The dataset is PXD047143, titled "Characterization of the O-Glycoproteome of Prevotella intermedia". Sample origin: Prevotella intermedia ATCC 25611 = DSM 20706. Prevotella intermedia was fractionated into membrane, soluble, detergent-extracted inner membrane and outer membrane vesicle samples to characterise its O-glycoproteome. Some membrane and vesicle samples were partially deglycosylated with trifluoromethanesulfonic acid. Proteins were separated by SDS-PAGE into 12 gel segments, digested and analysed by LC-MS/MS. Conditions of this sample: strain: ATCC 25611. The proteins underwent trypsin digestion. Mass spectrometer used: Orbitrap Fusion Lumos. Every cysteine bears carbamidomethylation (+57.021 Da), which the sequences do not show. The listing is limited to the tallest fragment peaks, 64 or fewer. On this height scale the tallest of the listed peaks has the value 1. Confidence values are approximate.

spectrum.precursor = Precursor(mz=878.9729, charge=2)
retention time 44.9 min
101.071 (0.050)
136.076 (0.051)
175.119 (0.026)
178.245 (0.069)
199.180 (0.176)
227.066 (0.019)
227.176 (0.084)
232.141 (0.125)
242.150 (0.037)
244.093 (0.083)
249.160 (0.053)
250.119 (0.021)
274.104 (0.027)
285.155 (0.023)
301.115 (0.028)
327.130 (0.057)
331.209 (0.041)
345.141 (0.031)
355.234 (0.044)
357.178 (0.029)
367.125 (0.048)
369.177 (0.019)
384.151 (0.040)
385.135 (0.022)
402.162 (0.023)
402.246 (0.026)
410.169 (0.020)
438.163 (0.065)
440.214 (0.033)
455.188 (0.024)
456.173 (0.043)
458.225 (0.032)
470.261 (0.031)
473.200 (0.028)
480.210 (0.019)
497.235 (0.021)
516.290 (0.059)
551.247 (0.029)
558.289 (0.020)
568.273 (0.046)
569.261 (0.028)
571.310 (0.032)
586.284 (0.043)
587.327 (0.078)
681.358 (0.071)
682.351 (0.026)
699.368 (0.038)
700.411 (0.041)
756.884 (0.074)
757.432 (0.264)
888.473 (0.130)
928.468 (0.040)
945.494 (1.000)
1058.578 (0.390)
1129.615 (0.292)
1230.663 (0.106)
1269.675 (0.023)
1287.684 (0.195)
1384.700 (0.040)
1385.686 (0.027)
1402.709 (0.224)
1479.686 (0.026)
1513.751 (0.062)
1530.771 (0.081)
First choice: LIQDGTAIGMGLANAVGR (99%)
Chemical formula: C74H129N23O24S
Error: +0.6 ppm
Share of listed intensity explained: 82%
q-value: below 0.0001
Neutral mass: 1755.931 Da
Residues whose order the peaks leave open: none
Fragment assignments:
mz,ion
175.119,y1
232.141,y2
331.209,y3
402.246,y4
516.290,y5
587.327,y6
700.411,y7
757.432,y8
888.473,y9
945.494,y10
1058.578,y11
1129.615,y12
1230.663,y13
1287.684,y14
1402.709,y15
1530.771,y16
227.176,b2
355.234,b3
470.261,b4
699.368,b7
928.468,y10-17
1269.675,y14-18
1384.700,y15-18
1385.686,y15-17
1513.751,y16-17
756.884,y16-18^2+
681.358,b7-18
199.180,a2
242.150,int(IQ)
244.093,int(QD)
274.104,int(DGT)
285.155,int(NAV)
301.115,int(QDG)
345.141,int(DGTA)
357.178,int(IQD)
402.162,int(QDGT)
101.071,imm Q